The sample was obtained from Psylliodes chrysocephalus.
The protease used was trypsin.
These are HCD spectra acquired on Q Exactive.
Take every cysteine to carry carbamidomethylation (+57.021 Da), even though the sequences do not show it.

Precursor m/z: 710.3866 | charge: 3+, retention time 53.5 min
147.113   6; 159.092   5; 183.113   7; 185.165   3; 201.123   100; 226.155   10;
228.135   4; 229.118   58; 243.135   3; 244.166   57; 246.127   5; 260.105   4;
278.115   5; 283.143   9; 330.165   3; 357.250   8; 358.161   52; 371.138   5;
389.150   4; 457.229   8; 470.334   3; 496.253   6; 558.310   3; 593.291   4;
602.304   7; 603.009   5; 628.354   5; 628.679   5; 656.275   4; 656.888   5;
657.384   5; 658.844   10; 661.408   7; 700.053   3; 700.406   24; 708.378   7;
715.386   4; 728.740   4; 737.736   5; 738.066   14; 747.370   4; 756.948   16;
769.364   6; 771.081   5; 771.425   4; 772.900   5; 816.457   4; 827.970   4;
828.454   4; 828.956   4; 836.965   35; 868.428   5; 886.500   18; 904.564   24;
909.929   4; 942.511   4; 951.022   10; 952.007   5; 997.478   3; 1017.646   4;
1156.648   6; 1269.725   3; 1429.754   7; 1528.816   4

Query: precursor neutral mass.
2128.138 Da; that is (m/z − 1.00728) times 3.

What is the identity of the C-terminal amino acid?
Lysine, i.e. K.

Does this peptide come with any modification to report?
No modifications to list.

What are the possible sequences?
{"DLEVCLSGTHLPHTVLLPK": "99%"}

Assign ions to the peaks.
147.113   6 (y1); 159.092   5 (unassigned); 183.113   7 (unassigned); 185.165   3 (unassigned); 201.123   100 (a2); 226.155   10 (y2-H2O);
228.135   4 (unassigned); 229.118   58 (b2); 243.135   3 (int LE); 244.166   57 (y2); 246.127   5 (unassigned); 260.105   4 (int VC);
278.115   5 (unassigned); 283.143   9 (unassigned); 330.165   3 (a3); 357.250   8 (y3); 358.161   52 (b3); 371.138   5 (int EVC-H2O);
389.150   4 (int EVC); 457.229   8 (b4); 470.334   3 (y4); 496.253   6 (unassigned); 558.310   3 (unassigned); 593.291   4 (unassigned);
602.304   7 (unassigned); 603.009   5 (unassigned); 628.354   5 (unassigned); 628.679   5 (unassigned); 656.275   4 (unassigned); 656.888   5 (y12²⁺);
657.384   5 (y12²⁺ 13C); 658.844   10 (unassigned); 661.408   7 (int PHTVLL); 700.053   3 (unassigned); 700.406   24 (y13²⁺); 708.378   7 (unassigned);
715.386   4 (unassigned); 728.740   4 (unassigned); 737.736   5 (unassigned); 738.066   14 (unassigned); 747.370   4 (unassigned); 756.948   16 (y14²⁺);
769.364   6 (unassigned); 771.081   5 (unassigned); 771.425   4 (unassigned); 772.900   5 (unassigned); 816.457   4 (unassigned); 827.970   4 (unassigned);
828.454   4 (y15-NH3²⁺); 828.956   4 (y15-NH3²⁺ 13C); 836.965   35 (y15²⁺); 868.428   5 (unassigned); 886.500   18 (y16²⁺); 904.564   24 (y8);
909.929   4 (unassigned); 942.511   4 (y17-NH3²⁺); 951.022   10 (y17²⁺); 952.007   5 (unassigned); 997.478   3 (unassigned); 1017.646   4 (y9);
1156.648   6 (unassigned); 1269.725   3 (unassigned); 1429.754   7 (unassigned); 1528.816   4 (unassigned)